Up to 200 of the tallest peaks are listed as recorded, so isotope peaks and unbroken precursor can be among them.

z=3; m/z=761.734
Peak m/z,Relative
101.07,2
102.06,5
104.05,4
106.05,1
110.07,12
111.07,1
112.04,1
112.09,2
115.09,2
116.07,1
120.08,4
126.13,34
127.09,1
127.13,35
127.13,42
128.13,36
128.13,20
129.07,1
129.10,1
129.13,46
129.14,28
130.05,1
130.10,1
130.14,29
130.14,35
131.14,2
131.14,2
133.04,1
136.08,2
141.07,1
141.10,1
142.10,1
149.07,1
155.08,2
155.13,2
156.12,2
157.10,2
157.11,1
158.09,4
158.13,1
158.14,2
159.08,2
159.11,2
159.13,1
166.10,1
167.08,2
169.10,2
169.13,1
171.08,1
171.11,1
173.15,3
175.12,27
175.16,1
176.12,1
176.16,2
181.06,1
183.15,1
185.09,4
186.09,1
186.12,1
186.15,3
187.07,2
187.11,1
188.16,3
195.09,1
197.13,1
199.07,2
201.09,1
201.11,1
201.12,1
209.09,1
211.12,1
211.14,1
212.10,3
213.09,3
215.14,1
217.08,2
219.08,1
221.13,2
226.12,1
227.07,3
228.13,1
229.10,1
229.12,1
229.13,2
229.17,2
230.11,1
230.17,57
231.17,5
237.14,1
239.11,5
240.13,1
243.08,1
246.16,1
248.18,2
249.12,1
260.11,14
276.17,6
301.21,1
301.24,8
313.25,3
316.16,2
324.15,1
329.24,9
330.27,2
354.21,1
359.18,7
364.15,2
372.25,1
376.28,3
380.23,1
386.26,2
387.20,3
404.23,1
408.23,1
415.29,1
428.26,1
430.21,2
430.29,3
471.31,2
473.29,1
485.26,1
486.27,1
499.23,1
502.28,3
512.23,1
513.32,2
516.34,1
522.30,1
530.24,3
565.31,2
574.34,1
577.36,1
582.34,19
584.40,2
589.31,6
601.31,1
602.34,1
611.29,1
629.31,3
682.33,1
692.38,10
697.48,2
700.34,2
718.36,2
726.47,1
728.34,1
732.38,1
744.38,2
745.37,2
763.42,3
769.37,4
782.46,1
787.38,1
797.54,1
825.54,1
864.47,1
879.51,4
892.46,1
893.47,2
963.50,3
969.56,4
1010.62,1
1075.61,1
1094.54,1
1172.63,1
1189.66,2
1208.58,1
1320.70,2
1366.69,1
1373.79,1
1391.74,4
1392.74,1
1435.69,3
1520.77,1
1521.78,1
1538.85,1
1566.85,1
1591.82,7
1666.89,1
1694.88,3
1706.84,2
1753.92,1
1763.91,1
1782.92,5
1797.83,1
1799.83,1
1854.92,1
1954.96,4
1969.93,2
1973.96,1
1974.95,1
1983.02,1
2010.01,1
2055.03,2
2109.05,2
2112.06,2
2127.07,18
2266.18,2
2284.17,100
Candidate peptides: {"[TMT6plex]-VTFDAEAMNK[TMT6plex]ESPMVR": "99%"}
PTMs: a TMT 6/10/11-plex tag on the N-terminus and a TMT 6/10/11-plex tag on K10 | Elemental formula: C93[13C]8H165N23[15N]2O30S2 | Calculated monoisotopic mass: 2282.1805 Da | Share of listed intensity explained: 57% | Cleavages seen: 14 of 15 | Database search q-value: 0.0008 | Protein match: Telomerase-binding protein EST1A (SMG6, Q86US8) | Organism: Homo sapiens | Neutral mass: 2282.180 Da
Explained peaks: imm. E (102.06); imm. M (104.05); imm. R-NH3 (112.09); imm. F (120.08); tag reporter (126.13); tag reporter (127.13); tag reporter (127.13); tag reporter (128.13); tag reporter (128.13); tag reporter (129.13); tag reporter (129.14); tag reporter (130.14); tag reporter (130.14); tag reporter (131.14); tag reporter (131.14); y1-H2O (157.11); y1-NH3 (158.09); y1 (175.12); y1 M+1 (176.12); whole tag (230.17); whole tag M+1 (231.17); a1 (301.24); b1 (329.24); internal TFD (364.15); b2 (430.29); y4-NH3 (485.26); y4 (502.28); internal K[TMT6plex]ES (574.34); b3 (577.36); y5 (589.31); b4 (692.38); y6-H2O (700.34); y6 (718.36); b5 (763.42); a6 (864.47); b6 (892.46); b7 (963.50); y7 (1075.61); b8 (1094.54); y8-NH3 (1172.63); y8 (1189.66); b9 (1208.58); y9 (1320.70); y10 (1391.74); y10 M+1 (1392.74); y11 (1520.77); y11 M+1 (1521.78); y12 (1591.82); a11 (1666.89); b11 (1694.88); y13 (1706.84); b12-H2O (1763.91); y15 (1954.96); b14 (2010.01)

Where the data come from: The sample material stems from Homo sapiens. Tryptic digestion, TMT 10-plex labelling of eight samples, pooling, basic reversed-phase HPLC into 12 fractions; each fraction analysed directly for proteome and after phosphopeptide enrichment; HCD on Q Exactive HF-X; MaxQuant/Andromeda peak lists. The protease here was trypsin. Measurements were performed with Q Exactive HF-X as the instrument. The peak lists were processed by MaxQuant, which moves fragments of known charge to their 1+ m/z.